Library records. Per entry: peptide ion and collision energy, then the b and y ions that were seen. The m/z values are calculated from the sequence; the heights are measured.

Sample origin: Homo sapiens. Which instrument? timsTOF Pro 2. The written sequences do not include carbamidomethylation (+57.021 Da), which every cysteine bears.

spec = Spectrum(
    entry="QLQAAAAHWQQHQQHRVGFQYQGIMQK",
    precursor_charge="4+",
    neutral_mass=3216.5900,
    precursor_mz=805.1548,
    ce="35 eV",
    mass_to_charge=np.array([576.317, 749.869, 860.441, 924.470, 1121.058, 1142.566, 1298.656]),
    rel_int=np.array([0.56, 0.53, 1.00, 0.42, 0.82, 0.54, 0.24]),
    label=["y5+", "b13++", "y14++", "y15++", "y18++", "y9+", "y11+"]
)

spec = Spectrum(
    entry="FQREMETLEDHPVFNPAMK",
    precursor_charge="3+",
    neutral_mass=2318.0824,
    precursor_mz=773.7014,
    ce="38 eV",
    mass_to_charge=np.array([349.190, 446.243, 518.250, 560.286, 561.278, 578.284, 640.285, 707.354, 708.814, 749.872, 806.423, 806.875, 880.409, 903.476, 922.409, 937.431, 1021.475, 1022.485, 1086.996, 1155.562, 1164.535, 1279.562]),
    rel_int=np.array([0.85, 0.48, 0.40, 0.64, 0.08, 0.65, 1.00, 0.47, 0.72, 0.65, 0.53, 0.56, 0.56, 0.37, 0.27, 0.61, 0.76, 0.65, 0.34, 0.40, 0.14, 0.35]),
    label=["y3+", "y4+", "b8++", "y5+", "b4+", "y10++", "b10++", "y6+", "b11++", "y13++", "y7+", "b13++", "b14++", "y8+", "b7+", "b15++", "b17++", "y17++", "b18++", "y10+", "b9+", "b10+"]
)

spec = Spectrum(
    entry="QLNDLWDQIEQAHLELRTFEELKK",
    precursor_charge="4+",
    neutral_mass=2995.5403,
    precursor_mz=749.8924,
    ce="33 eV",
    mass_to_charge=np.array([242.150, 275.208, 356.193, 388.292, 471.220, 582.343, 584.304, 646.377, 703.406, 771.936, 807.454, 852.921, 871.483, 885.410, 894.493, 936.005, 992.547, 1013.469, 1056.576, 1114.089, 1207.129, 1292.721]),
    rel_int=np.array([0.27, 0.22, 0.36, 0.44, 0.18, 0.37, 0.38, 0.34, 0.54, 0.46, 0.55, 0.47, 0.57, 0.13, 0.14, 1.00, 0.81, 0.44, 0.55, 0.28, 0.25, 0.40]),
    label=["b2+", "y2+", "b3+", "y3+", "b4+", "y9++", "b5+", "y5+", "y11++", "y12++", "y13++", "b14++", "y14++", "b7+", "y7+", "y15++", "y16++", "b8+", "y17++", "y18++", "y19++", "y10+"]
)

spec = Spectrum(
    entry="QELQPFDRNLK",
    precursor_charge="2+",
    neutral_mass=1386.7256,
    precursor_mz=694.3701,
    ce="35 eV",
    mass_to_charge=np.array([258.108, 371.193, 499.251, 530.341, 792.436, 889.489, 1014.500, 1017.548, 1130.632, 1241.627]),
    rel_int=np.array([0.76, 0.73, 0.66, 0.51, 0.42, 1.00, 0.54, 0.62, 0.66, 0.34]),
    label=["b2+", "b3+", "b4+", "y4+", "y6+", "y7+", "b8+", "y8+", "y9+", "b10+"]
)

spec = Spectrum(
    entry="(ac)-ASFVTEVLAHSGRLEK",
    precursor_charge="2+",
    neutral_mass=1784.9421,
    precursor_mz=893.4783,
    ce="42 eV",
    mass_to_charge=np.array([348.155, 447.224, 545.341, 548.271, 677.314, 689.394, 776.383, 826.453, 889.467, 897.490, 960.504, 1010.574, 1109.643, 1184.595, 1339.733, 1510.801]),
    rel_int=np.array([0.73, 0.54, 0.68, 0.76, 1.00, 0.69, 0.75, 0.64, 0.57, 0.44, 0.76, 0.50, 0.54, 0.47, 0.32, 0.51]),
    label=["b3+", "b4+", "y4+", "b5+", "b6+", "y6+", "b7+", "y7+", "b8+", "y8+", "b9+", "y9+", "y10+", "b11+", "y12+", "b14+"]
)

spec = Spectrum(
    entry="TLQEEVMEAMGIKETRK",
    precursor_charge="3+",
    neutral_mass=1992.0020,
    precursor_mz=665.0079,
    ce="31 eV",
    mass_to_charge=np.array([303.214, 343.198, 472.240, 481.776, 601.283, 647.336, 696.871, 700.351, 761.392, 825.913, 831.392, 889.942, 946.484, 962.545, 1031.471, 1033.582]),
    rel_int=np.array([0.62, 0.12, 0.52, 0.64, 0.69, 0.85, 0.16, 0.43, 0.54, 0.93, 0.40, 1.00, 0.55, 0.30, 0.38, 0.63]),
    label=["y2+", "b3+", "b4+", "y8++", "b5+", "y11++", "y12++", "b6+", "y13++", "y14++", "b7+", "y15++", "y16++", "y8+", "b9+", "y9+"]
)

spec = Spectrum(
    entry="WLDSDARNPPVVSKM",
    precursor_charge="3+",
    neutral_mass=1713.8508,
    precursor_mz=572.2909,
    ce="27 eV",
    mass_to_charge=np.array([300.171, 365.185, 379.217, 464.254, 528.249, 549.808, 563.322, 607.322, 617.257, 626.309, 650.838, 660.375, 708.351, 719.360, 757.428, 764.893]),
    rel_int=np.array([0.74, 0.60, 0.59, 0.77, 0.42, 0.55, 0.46, 0.65, 0.30, 0.74, 0.68, 0.51, 1.00, 0.49, 0.28, 0.91]),
    label=["b2+", "y3+", "y7++", "y4+", "b9++", "y10++", "y5+", "y11++", "b5+", "b11++", "y12++", "y6+", "y13++", "b13++", "y7+", "y14++"]
)

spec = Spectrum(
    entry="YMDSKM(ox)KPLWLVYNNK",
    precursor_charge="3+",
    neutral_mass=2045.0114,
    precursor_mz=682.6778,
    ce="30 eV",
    mass_to_charge=np.array([295.111, 410.138, 775.432, 818.948, 876.461, 941.981]),
    rel_int=np.array([0.57, 0.81, 1.00, 0.78, 0.65, 0.56]),
    label=["b2+", "b3+", "y12++", "y13++", "y14++", "y15++"]
)

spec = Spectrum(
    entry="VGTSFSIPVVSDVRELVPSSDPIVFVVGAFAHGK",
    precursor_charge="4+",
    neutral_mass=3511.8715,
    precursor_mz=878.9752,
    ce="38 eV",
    mass_to_charge=np.array([258.145, 341.193, 345.177, 393.716, 412.230, 443.251, 492.245, 516.785, 559.299, 566.319, 579.277, 630.336, 671.388, 687.357, 692.361, 722.893, 786.426, 787.415, 789.414, 815.933, 843.957, 864.459, 885.494, 888.483, 893.491, 913.994, 942.017, 970.536, 985.533, 987.551, 1032.562, 1035.057, 1074.583, 1086.563, 1113.108, 1131.631, 1135.089, 1162.642, 1189.610, 1191.631, 1241.165, 1244.715, 1263.671, 1313.205, 1314.700, 1341.768, 1411.266, 1413.768, 1456.795, 1686.906]),
    rel_int=np.array([0.38, 0.37, 0.22, 0.29, 0.09, 0.28, 0.25, 0.20, 0.19, 0.22, 0.16, 0.42, 0.21, 1.00, 0.31, 0.14, 0.90, 0.39, 0.15, 0.22, 0.19, 0.46, 0.40, 0.22, 0.25, 0.21, 0.16, 0.17, 0.36, 0.10, 0.31, 0.07, 0.16, 0.28, 0.34, 0.19, 0.15, 0.10, 0.13, 0.30, 0.26, 0.12, 0.15, 0.16, 0.14, 0.23, 0.21, 0.10, 0.07, 0.10]),
    label=["b3+", "y3+", "b4+", "y8++", "y4+", "y9++", "b5+", "y10++", "y5+", "y11++", "b6+", "y6+", "y13++", "y7+", "b7+", "b14++", "y8+", "b15++", "b8+", "y16++", "b16++", "y17++", "y9+", "b9+", "b17++", "y18++", "b18++", "y19++", "b19++", "b10+", "y10+", "y20++", "b11+", "b21++", "y21++", "y11+", "b22++", "y22++", "b12+", "b23++", "b24++", "y12+", "y24++", "y25++", "b25++", "y13+", "y27++", "b27++", "y14+", "b16+"]
)

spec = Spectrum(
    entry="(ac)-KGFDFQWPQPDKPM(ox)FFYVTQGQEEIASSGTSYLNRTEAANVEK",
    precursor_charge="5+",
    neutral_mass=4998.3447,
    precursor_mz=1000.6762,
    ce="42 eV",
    mass_to_charge=np.array([431.219, 560.304, 566.291, 631.341, 747.881, 758.865, 798.405, 826.916, 861.431, 870.432, 913.948, 949.466, 1006.008, 1070.529, 1135.051, 1199.080, 1227.591, 1244.659]),
    rel_int=np.array([0.41, 0.43, 0.66, 0.56, 0.73, 0.34, 0.76, 0.70, 0.94, 0.82, 0.81, 0.58, 1.00, 0.44, 0.49, 0.72, 0.33, 0.06]),
    label=["y8++", "y5+", "y10++", "y6+", "y13++", "b12++", "y14++", "y15++", "y8+", "y16++", "y17++", "y18++", "y19++", "y20++", "y21++", "y22++", "y23++", "y11+"]
)

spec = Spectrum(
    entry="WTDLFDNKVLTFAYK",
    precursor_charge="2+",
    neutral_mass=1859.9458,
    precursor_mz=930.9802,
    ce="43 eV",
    mass_to_charge=np.array([381.213, 403.161, 516.245, 629.329, 778.341, 1083.620, 1198.647]),
    rel_int=np.array([1.00, 0.78, 0.78, 0.66, 0.56, 0.81, 0.62]),
    label=["y3+", "b3+", "b4+", "y5+", "b6+", "y9+", "y10+"]
)

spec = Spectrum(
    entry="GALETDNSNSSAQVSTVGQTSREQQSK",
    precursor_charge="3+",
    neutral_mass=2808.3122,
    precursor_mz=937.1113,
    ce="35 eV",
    mass_to_charge=np.array([371.193, 472.240, 574.786, 587.267, 701.310, 788.342, 831.924, 910.958, 954.474, 1055.012, 1112.033, 1169.547, 1220.071, 1284.592]),
    rel_int=np.array([0.42, 0.77, 0.97, 0.94, 0.72, 1.00, 0.60, 0.72, 0.69, 0.85, 0.99, 0.07, 0.39, 0.80]),
    label=["b4+", "b5+", "y10++", "b6+", "b7+", "b8+", "y15++", "y17++", "y18++", "y20++", "y21++", "y22++", "y23++", "y24++"]
)

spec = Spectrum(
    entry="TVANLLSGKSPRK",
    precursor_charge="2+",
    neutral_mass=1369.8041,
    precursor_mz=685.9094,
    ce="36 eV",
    mass_to_charge=np.array([386.203, 487.299, 499.287, 612.372, 672.415, 759.447, 872.531, 971.552]),
    rel_int=np.array([0.56, 0.80, 1.00, 0.68, 0.79, 0.86, 0.33, 0.30]),
    label=["b4+", "y4+", "b5+", "b6+", "y6+", "y7+", "y8+", "b10+"]
)